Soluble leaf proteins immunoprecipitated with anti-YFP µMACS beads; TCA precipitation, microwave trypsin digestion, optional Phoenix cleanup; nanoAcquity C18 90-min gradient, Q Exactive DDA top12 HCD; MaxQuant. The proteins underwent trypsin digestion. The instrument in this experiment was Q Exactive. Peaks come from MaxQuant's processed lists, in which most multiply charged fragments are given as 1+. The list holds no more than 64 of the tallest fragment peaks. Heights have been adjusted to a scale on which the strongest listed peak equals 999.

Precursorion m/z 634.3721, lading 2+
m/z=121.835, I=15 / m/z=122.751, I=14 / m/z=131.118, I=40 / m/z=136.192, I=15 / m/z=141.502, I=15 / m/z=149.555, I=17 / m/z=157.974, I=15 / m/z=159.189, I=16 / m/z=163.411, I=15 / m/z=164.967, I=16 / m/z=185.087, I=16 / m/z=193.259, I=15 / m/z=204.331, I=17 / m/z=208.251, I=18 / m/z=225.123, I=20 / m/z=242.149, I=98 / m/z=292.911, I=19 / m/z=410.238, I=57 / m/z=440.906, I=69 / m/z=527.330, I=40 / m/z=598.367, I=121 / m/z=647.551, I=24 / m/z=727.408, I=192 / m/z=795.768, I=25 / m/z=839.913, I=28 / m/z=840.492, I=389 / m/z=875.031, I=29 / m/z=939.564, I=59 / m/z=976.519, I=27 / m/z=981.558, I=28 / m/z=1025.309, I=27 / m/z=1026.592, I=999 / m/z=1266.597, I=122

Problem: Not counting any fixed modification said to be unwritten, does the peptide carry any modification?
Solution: The answer is no.

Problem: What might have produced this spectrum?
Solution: IQSVIEAGVVPR
Probability: 99%
Not ruled out: nothing close

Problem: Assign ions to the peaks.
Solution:
ion	m/z
b2-NH3	225.12
b2	242.15
b4-H2O	410.24
y5	527.33
y6	598.37
y7	727.41
y8	840.49
y9	939.56
y10	1026.59

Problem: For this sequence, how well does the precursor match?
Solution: By calculation the m/z is 634.3721, which means an error of 0.0 ppm.

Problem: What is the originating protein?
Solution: Importin subunit alpha-2 (IMPA2, F4JL11), residues 282 to 293; the same sequence is also encoded elsewhere (other genes: 7).

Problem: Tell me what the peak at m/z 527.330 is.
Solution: That peak, m/z 527.330, is y5: the last 5 residues (GVVPR), charge 1+.